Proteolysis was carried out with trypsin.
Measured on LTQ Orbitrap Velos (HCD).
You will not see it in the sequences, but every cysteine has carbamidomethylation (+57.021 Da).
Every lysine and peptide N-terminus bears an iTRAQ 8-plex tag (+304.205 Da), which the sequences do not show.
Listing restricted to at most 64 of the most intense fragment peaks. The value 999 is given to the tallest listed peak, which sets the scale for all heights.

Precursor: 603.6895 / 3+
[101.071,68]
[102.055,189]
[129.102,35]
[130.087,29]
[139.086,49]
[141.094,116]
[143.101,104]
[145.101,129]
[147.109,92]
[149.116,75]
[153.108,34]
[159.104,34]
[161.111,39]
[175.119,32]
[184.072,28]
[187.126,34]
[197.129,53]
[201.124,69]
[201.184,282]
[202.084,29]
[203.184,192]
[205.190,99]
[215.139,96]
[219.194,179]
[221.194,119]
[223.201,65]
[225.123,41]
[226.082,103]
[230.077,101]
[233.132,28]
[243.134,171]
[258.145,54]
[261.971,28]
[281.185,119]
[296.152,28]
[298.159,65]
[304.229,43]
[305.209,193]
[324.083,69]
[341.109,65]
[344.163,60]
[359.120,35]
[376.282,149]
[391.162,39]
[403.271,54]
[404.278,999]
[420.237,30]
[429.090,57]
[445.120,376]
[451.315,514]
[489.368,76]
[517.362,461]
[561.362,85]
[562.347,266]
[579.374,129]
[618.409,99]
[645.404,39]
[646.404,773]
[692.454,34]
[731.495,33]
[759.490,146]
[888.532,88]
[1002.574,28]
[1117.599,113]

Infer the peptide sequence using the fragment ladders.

With a charge of 3+, the precursor at m/z 603.6895 amounts to 1808.047 Da as a neutral molecule.

y series, read from the C-terminus, starting from water plus a proton (19.018):
y1 451.315: +432.297 = K(+304.21)
y2 579.374: +128.059 = Q
y3 692.454: +113.080 = L/I
From the final y ion to the full peptide (MH+): 1116.60 = a gap, not read here

b series, read from the N-terminus, starting from a proton (1.007):
b1 404.278: +403.271 = V with the terminal +304.21
b2 517.362: +113.084 = L/I
b3 646.404: +129.042 = E
b4 759.490: +113.086 = L/I
b5 888.532: +129.042 = E
b6 1002.574: +114.042 = N
b7 1117.599: +115.025 = D
Last b -> MH+ - H2O (whole peptide): 673.44 = a gap, not read here

Result: VLELENDLQK, 1808.050 Da (calculated). Note that the steps do not separate L from I.

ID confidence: 0.99
Ions assigned:
404.278  b1
646.404  b3
451.315  y1
517.362  b2
562.347  y2-NH3
305.209  intact tag
102.055  imm E
243.134  int LE
376.282  a1
759.490  b4
579.374  y2
1117.599  b7
230.077  int ND
618.409  a3
215.139  int LE-CO
888.532  b5
561.362  y2-H2O
489.368  a2
101.071  imm Q
341.109  int END-H2O
225.123  int LE-H2O
359.120  int END
692.454  y3
731.495  a4
202.084  int ND-CO
1002.574  b6